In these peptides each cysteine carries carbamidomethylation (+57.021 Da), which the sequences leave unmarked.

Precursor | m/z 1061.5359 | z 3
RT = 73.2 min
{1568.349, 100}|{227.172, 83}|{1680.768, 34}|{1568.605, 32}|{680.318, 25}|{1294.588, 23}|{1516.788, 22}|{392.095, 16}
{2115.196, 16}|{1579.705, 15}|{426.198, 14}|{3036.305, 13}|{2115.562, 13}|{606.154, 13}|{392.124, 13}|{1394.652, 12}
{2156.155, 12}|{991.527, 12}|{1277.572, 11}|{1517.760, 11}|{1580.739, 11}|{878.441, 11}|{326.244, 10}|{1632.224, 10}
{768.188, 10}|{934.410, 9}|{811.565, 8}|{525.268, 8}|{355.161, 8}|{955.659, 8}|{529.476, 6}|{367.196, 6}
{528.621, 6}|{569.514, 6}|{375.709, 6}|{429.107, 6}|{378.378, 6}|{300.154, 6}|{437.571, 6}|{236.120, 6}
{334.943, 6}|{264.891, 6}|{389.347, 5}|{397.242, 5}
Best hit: LLVIDAENGTLSYITWVNNEEKPNMYR
Probability: 60%
Other contenders: none
Peak assignments: 227.172 = b2, 300.154 = int IDA, 326.244 = b3, 680.318 = y5, 1277.572 = y10-NH3, 1294.588 = y10, 1579.705 = y12, 1680.768 = y13

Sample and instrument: In terms of species, the sample is from Schistosoma mansoni. Conditions of this sample: material: esophageal fragment; time: adult, 45 days after mouse infection. The proteins underwent trypsin digestion.